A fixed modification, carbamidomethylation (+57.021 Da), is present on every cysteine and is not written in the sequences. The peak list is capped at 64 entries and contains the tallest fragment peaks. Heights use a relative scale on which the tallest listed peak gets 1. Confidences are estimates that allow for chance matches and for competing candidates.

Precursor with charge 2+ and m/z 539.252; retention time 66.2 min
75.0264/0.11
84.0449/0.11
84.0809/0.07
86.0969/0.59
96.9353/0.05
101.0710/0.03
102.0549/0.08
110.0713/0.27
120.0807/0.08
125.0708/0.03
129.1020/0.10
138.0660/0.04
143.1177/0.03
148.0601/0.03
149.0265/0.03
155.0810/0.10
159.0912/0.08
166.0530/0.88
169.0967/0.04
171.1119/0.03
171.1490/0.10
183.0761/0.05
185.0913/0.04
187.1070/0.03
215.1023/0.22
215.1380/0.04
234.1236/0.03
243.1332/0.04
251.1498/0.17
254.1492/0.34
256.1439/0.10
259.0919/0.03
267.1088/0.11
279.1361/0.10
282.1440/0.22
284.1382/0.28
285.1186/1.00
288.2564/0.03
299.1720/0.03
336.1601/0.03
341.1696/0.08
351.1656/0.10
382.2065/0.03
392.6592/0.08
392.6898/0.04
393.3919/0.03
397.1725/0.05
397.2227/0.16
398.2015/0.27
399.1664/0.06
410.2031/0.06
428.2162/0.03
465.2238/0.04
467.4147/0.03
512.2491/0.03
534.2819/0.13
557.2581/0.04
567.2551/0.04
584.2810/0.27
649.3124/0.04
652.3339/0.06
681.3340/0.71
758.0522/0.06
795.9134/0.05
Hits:
1) (pyro)-QAVDPWIHE - almost certain
Share of listed intensity explained: 68% | Bond coverage: 7 of 8 | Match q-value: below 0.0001 | Source protein: Nucleoside diphosphate kinase (Smp_092750, A0A3Q0KJ78) | Protein's organism: Schistosoma mansoni | Order not shown by the fragments: Q1-A2
Fragment assignments:
75.0264/0.11 (none)
84.0449/0.11 (a1)
84.0809/0.07 (none)
86.0969/0.59 (Imm-L/I)
96.9353/0.05 (none)
101.0710/0.03 (Imm-Q)
102.0549/0.08 (Imm-E)
110.0713/0.27 (Imm-H)
120.0807/0.08 (none)
125.0708/0.03 (none)
129.1020/0.10 (none)
138.0660/0.04 (none)
143.1177/0.03 (int. AV-CO)
148.0601/0.03 (y1)
149.0265/0.03 (none)
155.0810/0.10 (a2)
159.0912/0.08 (Imm-W)
166.0530/0.88 (none)
169.0967/0.04 (none)
171.1119/0.03 (int. AV)
171.1490/0.10 (none)
183.0761/0.05 (b2)
185.0913/0.04 (none)
187.1070/0.03 (int. VD-CO)
215.1023/0.22 (int. VD)
215.1380/0.04 (none)
234.1236/0.03 (none)
243.1332/0.04 (none)
251.1498/0.17 (int. IH)
254.1492/0.34 (a3)
256.1439/0.10 (int. PW-CO)
259.0919/0.03 (none)
267.1088/0.11 (y2-H2O)
279.1361/0.10 (none)
282.1440/0.22 (b3)
284.1382/0.28 (int. PW)
285.1186/1.00 (y2)
288.2564/0.03 (none)
299.1720/0.03 (none)
336.1601/0.03 (none)
341.1696/0.08 (y5^2)
351.1656/0.10 (none)
382.2065/0.03 (none)
392.6592/0.08 (none)
392.6898/0.04 (none)
393.3919/0.03 (none)
397.1725/0.05 (b4)
397.2227/0.16 (int. PWI)
398.2015/0.27 (y3)
399.1664/0.06 (int. DPW)
410.2031/0.06 (none)
428.2162/0.03 (none)
465.2238/0.04 (none)
467.4147/0.03 (none)
512.2491/0.03 (int. DPWI)
534.2819/0.13 (int. PWIH)
557.2581/0.04 (none)
567.2551/0.04 (none)
584.2810/0.27 (y4)
649.3124/0.04 (none)
652.3339/0.06 (none)
681.3340/0.71 (y5)
758.0522/0.06 (none)
795.9134/0.05 (none)

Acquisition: Source species: Schistosoma mansoni. Experimental condition: material: esophageal fragment of adult worm; time: adult, 45 days after mouse infection. Cleavage enzyme: trypsin. Note that the instrument was Q Exactive HF.